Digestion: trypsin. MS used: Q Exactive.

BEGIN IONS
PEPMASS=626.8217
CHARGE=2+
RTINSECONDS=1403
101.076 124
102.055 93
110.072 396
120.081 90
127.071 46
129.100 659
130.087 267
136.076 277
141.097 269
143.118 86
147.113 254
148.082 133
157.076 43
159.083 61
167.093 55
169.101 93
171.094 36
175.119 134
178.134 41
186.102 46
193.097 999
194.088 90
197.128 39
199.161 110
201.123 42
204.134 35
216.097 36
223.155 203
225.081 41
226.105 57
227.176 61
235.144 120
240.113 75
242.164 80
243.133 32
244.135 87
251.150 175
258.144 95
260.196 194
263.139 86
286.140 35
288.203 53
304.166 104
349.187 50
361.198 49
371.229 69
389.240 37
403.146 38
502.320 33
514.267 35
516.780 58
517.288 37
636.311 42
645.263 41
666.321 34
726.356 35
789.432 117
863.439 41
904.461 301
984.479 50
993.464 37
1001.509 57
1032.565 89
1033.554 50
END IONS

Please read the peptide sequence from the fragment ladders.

With m/z 626.8217 and charge 2+, the precursor has a neutral mass of 1251.629 Da.

Series: y; read from: C-terminus; start: water plus a proton (19.018):
y1 147.113: +128.095 = K
y2 260.196: +113.083 = L/I
y3 389.240: +129.044 = E
y4 502.320: +113.080 = L/I
y(n) 789.432: +287.112 = a gap that may be T + W (this step gives no order)
y(n) 904.461: +115.029 = D
y(n) 1032.565: +128.104 = K
Taking the last y ion from MH+ leaves 220.07 = Y with the terminal +57.02

The b ions, taken from the N-terminus, build up from a proton (1.007):
b(n) 349.187: +348.180 = residues left unassigned
b(n) 993.464: +644.277 = residues left unassigned
From the final b ion to the full peptide (MH+, water subtracted): 241.16 = a gap that may be K + L/I, or L/I + Q (this step gives no order)

Partial sequence: [Carbamidomethyl]-YKD[287.112]LELK. Each L may be isoleucine.

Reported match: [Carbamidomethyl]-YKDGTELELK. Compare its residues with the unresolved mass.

287.112 = GTE (calculated 287.112)
Calculated mass 1251.635 Da; observed 1251.629 Da.

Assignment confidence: probable
Ions assigned: 102.055 = immonium E; 129.100 = y(1)-H2O; 130.087 = y(1)-NH3; 136.076 = immonium Y; 147.113 = y(1); 193.097 = a(1); 260.196 = y(2); 349.187 = b(2); 371.229 = y(3)-H2O; 389.240 = y(3); 403.146 = int. DGTE; 502.320 = y(4); 516.780 = y(9) 2+; 789.432 = y(7); 904.461 = y(8); 993.464 = b(8); 1032.565 = y(9)